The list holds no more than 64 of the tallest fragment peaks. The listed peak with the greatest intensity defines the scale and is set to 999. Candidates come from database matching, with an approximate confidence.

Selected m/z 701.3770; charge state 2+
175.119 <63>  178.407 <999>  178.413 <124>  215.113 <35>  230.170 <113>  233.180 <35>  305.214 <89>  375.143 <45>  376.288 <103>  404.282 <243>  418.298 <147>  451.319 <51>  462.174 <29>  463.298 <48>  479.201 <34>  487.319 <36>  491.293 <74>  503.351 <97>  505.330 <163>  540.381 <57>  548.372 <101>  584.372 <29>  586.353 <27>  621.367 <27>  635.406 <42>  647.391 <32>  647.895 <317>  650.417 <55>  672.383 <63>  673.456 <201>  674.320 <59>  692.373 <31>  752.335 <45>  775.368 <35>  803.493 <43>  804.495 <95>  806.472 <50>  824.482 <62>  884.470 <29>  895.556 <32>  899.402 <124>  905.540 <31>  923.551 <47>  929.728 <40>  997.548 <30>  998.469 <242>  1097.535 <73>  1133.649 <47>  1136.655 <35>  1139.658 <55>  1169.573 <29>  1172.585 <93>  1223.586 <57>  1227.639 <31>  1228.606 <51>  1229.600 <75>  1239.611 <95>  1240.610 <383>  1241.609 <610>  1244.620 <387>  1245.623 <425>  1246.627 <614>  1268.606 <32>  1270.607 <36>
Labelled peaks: 175.119 [y_1] | 479.201 [y_4] | 752.335 [y_7] | 899.402 [y_8] | 998.469 [y_9] | 404.282 [b_1] | 503.351 [b_2] | 650.417 [b_3] | 824.482 [b_5] | 923.551 [b_6] | 1227.639 [b_9] | 215.113 [y_2-NH3] | 375.143 [y_3-NH3] | 462.174 [y_4-NH3] | 806.472 [b_5-H2O] | 905.540 [b_6-H2O] | 376.288 [a_1] | 895.556 [a_6] | 692.373 [p-H2O 2+] | 305.214 [intact tag]
Call: [TMTpro]-VVFSSVSC[Carbamidomethyl]GR (very high, 99%)
PTMs: a TMTpro tag on the N-terminus and carbamidomethylation on C8
Molecular formula: C54[13C]7H101N15[15N]2O18S
Error: -0.9 ppm
Matched intensity: 20%
Backbone bonds with an ion: 6 of 9
Protein match: Fatty acid synthase (FASN, P49327)
Protein's organism: Homo sapiens
Measured neutral mass: 1400.739 Da
Order taken from the database: S7-G9

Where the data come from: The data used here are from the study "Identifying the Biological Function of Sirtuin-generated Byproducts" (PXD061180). This one is from Homo sapiens. The sample: strain: HCT116; material: cell lysate; extract: soluble fraction after 48-58 °C heat gradient; multiplexed treatments: water control, O-acetyl-ADP-ribose, ADP-ribose, nicotinamide, NAD, AMP (1 mM each). Protease: trypsin. MS2 spectra: HCD, acquired on Orbitrap Fusion Lumos.